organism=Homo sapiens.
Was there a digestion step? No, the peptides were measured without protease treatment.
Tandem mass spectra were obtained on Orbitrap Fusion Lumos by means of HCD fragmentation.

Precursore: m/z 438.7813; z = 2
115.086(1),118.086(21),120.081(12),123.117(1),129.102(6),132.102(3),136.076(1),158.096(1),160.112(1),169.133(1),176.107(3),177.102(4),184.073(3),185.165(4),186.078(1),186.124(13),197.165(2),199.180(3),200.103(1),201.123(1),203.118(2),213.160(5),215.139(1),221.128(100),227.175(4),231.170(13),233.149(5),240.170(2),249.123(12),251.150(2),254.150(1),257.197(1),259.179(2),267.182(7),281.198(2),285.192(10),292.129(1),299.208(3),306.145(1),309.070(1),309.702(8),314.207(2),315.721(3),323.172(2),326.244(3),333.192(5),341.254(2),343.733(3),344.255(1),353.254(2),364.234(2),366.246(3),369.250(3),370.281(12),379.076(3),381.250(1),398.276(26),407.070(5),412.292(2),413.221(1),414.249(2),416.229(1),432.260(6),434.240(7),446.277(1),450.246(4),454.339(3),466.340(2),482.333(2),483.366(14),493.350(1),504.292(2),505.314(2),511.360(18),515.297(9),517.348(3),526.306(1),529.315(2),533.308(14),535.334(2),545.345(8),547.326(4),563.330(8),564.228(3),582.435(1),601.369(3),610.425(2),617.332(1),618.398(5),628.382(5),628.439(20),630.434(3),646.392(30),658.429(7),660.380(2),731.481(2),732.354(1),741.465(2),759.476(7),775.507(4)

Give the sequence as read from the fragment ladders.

Precursor m/z 438.7813 at 2+ works out to 875.548 Da neutral mass.

Stepping through the y ions from the C-terminus, beginning from water plus a proton (19.018):
y1 118.086: +99.068 = V
y2 231.170: +113.084 = L/I
y3 344.255: +113.085 = L/I
y(n) 628.439: +284.184 = a gap that may be K + R (this step gives no order)
y(n) 775.507: +147.068 = F
From the last y ion to the intact peptide (MH+): 101.05 = T

With a proton (1.007) as the starting point, the b ladder from the N-terminus reads:
b2 249.123: +248.116 = a gap that may be F + T (this step gives no order)
b3 306.145: +57.022 = G
b4 434.240: +128.095 = K
b5 533.308: +99.068 = V
b6 646.392: +113.084 = L/I
b7 759.476: +113.084 = L/I
What remains between the final b ion and the whole peptide (MH+, less water)? 99.07 = V

We match the spectrum to TFGKVILV, calculated mass 875.548 Da. Caveat: nothing in these steps tells L from I.

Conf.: 95%
Ions assigned:
mz,ion
118.086,y1
120.081,F immonium
186.124,int(GK)
199.180,int(IL-28)
213.160,y2-18
221.128,a2
227.175,int(IL)
231.170,y2
249.123,b2
285.192,int(GKV)
306.145,b3
326.244,y3-18
333.192,int(FGK)
341.254,int(KVI)
344.255,y3
398.276,int(GKVI)
416.229,b4-18
432.260,int(FGKV)
434.240,b4
454.339,int(KVIL)
505.314,a5
515.297,b5-18
533.308,b5
618.398,a6
628.382,b6-18
628.439,y6
646.392,b6
731.481,a7
741.465,b7-18
759.476,b7
775.507,y7